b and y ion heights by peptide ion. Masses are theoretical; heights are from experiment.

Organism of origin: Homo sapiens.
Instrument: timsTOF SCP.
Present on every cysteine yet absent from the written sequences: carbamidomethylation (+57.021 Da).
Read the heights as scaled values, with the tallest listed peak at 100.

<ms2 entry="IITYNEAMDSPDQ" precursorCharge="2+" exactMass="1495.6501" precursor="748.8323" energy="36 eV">
<data>
  <Peak mz="227.175" intensity="61" assignment="b2"/>
  <Peak mz="262.103" intensity="56" assignment="y2"/>
  <Peak mz="328.223" intensity="25" assignment="b3"/>
  <Peak mz="359.156" intensity="100" assignment="y3"/>
  <Peak mz="446.188" intensity="80" assignment="y4"/>
  <Peak mz="491.286" intensity="21" assignment="b4"/>
  <Peak mz="561.215" intensity="27" assignment="y5"/>
  <Peak mz="692.256" intensity="50" assignment="y6"/>
  <Peak mz="734.372" intensity="41" assignment="b6"/>
  <Peak mz="763.293" intensity="57" assignment="y7"/>
  <Peak mz="805.409" intensity="45" assignment="b7"/>
  <Peak mz="936.450" intensity="29" assignment="b8"/>
  <Peak mz="1051.476" intensity="11" assignment="b9"/>
  <Peak mz="1138.509" intensity="27" assignment="b10"/>
</data>
</ms2>

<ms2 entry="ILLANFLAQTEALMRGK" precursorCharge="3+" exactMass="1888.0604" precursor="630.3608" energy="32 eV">
<data>
  <Peak mz="227.175" intensity="86" assignment="b2"/>
  <Peak mz="491.276" intensity="34" assignment="y4"/>
  <Peak mz="517.277" intensity="55" assignment="y9++"/>
  <Peak mz="604.360" intensity="7" assignment="y5"/>
  <Peak mz="675.397" intensity="57" assignment="y6"/>
  <Peak mz="682.871" intensity="100" assignment="y12++"/>
  <Peak mz="739.893" intensity="98" assignment="y13++"/>
  <Peak mz="775.411" intensity="68" assignment="y14++"/>
  <Peak mz="804.440" intensity="9" assignment="y7"/>
  <Peak mz="831.953" intensity="82" assignment="y15++"/>
  <Peak mz="905.487" intensity="35" assignment="y8"/>
  <Peak mz="1033.546" intensity="63" assignment="y9"/>
  <Peak mz="1104.583" intensity="61" assignment="y10"/>
  <Peak mz="1217.667" intensity="42" assignment="y11"/>
</data>
</ms2>

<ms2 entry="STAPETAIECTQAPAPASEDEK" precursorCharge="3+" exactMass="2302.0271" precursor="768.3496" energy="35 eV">
<data>
  <Peak mz="276.155" intensity="58" assignment="y2"/>
  <Peak mz="388.177" intensity="87" assignment="y7++"/>
  <Peak mz="472.222" intensity="79" assignment="y9++"/>
  <Peak mz="486.219" intensity="54" assignment="b5"/>
  <Peak mz="507.741" intensity="54" assignment="y10++"/>
  <Peak mz="587.267" intensity="34" assignment="b6"/>
  <Peak mz="607.257" intensity="47" assignment="y5"/>
  <Peak mz="622.294" intensity="76" assignment="y12++"/>
  <Peak mz="658.304" intensity="72" assignment="b7"/>
  <Peak mz="771.388" intensity="68" assignment="b8"/>
  <Peak mz="775.347" intensity="64" assignment="y7"/>
  <Peak mz="846.384" intensity="41" assignment="y8"/>
  <Peak mz="858.891" intensity="74" assignment="y16++"/>
  <Peak mz="900.431" intensity="91" assignment="b9"/>
  <Peak mz="943.437" intensity="100" assignment="y9"/>
  <Peak mz="1014.474" intensity="39" assignment="y10"/>
  <Peak mz="1022.462" intensity="52" assignment="y19++"/>
  <Peak mz="1060.462" intensity="38" assignment="b10"/>
  <Peak mz="1360.605" intensity="41" assignment="b13"/>
</data>
</ms2>